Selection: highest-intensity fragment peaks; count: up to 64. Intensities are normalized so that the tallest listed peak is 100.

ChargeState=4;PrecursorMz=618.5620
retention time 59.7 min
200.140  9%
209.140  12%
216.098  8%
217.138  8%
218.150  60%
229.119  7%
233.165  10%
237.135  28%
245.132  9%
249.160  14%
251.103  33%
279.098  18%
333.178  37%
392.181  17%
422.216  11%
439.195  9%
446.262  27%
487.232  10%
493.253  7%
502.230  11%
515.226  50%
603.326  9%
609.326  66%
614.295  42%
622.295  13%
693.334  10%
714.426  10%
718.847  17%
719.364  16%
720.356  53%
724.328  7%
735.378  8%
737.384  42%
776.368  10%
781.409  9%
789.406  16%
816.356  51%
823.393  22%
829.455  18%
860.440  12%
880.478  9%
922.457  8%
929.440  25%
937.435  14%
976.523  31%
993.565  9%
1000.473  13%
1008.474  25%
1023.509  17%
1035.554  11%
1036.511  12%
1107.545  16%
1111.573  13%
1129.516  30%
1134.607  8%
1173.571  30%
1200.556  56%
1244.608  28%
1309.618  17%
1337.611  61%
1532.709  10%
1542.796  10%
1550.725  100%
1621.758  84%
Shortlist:
  DYVHVSDLAEAHVNALQYIDAK (99%)
Chemical formula: C110H167N29O36
Monoisotopic mass: 2470.2129 Da
Precursor error: +2.4 ppm
Intensity explained: 70%
Backbone bonds with an ion: 17 of 21
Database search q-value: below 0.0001
Source protein: UDP-glucose 4-epimerase (galE, A0AAE6IVK3)
Location: 221-242
Observed mass: 2470.219 Da
Order not shown by the fragments: D1-Y2, V3-H4, S6-D7, A21-K22
Ions assigned: y2-H2O = 200.140; int. VH-CO = 209.140; y2 = 218.150; int. DL = 229.119; int. VH = 237.135; a2 = 251.103; b2 = 279.098; y3 = 333.178; int. YID = 392.181; int. AHVN = 422.216; int. HVSD = 439.195; y4 = 446.262; a4 = 487.232; b4 = 515.226; y5 = 609.326; b5 = 614.295; b13++ = 718.847; y6-NH3 = 720.356; y6 = 737.384; b7 = 816.356; b8 = 929.440; b9 = 1000.473; y9 = 1035.554; b10 = 1129.516; y10 = 1134.607; b11 = 1200.556; a12 = 1309.618; b12 = 1337.611; b14-H2O = 1532.709; y14 = 1542.796; b14 = 1550.725; b15 = 1621.758

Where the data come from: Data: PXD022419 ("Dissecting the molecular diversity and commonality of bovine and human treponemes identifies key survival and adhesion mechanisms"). Recorded for this sample: organism: Treponema phagedenis; material: cell pellet. Proteins were proteolysed with trypsin. Recorded on Q Exactive.